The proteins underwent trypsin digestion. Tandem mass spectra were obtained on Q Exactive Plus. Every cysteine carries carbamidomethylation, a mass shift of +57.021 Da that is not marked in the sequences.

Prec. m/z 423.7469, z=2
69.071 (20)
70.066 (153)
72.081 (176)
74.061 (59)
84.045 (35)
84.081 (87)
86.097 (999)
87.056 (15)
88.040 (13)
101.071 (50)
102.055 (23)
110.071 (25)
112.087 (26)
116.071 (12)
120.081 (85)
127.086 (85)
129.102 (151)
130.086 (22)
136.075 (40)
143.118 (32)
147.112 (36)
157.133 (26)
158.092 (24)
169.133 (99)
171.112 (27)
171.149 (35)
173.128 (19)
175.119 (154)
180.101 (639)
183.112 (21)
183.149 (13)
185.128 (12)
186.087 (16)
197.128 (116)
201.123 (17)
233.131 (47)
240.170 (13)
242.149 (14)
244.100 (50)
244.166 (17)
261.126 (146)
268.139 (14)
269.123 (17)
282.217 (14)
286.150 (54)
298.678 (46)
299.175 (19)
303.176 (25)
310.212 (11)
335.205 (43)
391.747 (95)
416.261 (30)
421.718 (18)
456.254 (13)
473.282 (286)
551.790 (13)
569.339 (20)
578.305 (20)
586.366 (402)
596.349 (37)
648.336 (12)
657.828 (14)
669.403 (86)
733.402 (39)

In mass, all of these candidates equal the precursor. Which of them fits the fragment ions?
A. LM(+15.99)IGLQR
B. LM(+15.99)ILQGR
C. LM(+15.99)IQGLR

It is A, LM(+15.99)IGLQR. Matched b and y ions by option: 7 for A, 5 for B and 5 for C.

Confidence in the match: 99%
Matched peaks:
y1 +R	175.119
y2 +Q	303.176
y3 +L	416.261
y4 +G	473.282
y5 +I	586.366
y6 +M(+15.99)	733.402
b2 +LM(+15.99)	261.126
y1-NH3	158.092
y2-NH3	286.150
y4-NH3	456.254
y5-NH3	569.339
y6-CH4SO	669.403
b2-CH4SO	197.128
b3-CH4SO	310.212
a2	233.131
precursor-CH4SO++	391.747
int. IG-CO	143.118
int. IG	171.112
int. LQ	242.149
Q-NH3 immonium	84.045
L/I immonium	86.097
Q immonium	101.071
R-NH3 immonium	112.087